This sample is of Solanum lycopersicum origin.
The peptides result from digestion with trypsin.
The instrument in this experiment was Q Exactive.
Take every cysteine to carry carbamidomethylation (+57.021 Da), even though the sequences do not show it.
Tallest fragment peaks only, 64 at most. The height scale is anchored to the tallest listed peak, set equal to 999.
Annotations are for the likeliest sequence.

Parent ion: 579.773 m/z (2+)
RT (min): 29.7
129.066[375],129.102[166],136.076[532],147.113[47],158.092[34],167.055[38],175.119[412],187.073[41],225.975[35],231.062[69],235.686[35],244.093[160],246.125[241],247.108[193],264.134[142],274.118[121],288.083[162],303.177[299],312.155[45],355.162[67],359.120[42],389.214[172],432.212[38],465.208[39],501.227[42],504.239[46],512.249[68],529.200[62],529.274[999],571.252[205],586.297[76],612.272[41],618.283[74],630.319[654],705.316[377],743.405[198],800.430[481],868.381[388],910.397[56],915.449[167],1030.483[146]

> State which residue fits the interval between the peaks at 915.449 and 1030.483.
Delta = 115.034; match: aspartate (D) (residue mass 115.027).

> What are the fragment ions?
y4 529.274; y5 630.319; y7 800.430; y1 175.119; b2 129.066; y2 303.177; y6 743.405; y8 915.449; internal DDG 288.083; b3 244.093; y9 1030.483; internal DD 231.062; y4-NH3 512.249; internal PEQ 355.162; b4 359.120; internal AD 187.073; y1-NH3 158.092

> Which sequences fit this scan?
* GADDGLTPEQR: 0.99
Probably mixed in: QYYSNDVDR (2+, m/z 580.25): y3 389.214; y4 504.239; y5 618.283; y6 705.316; y7 868.381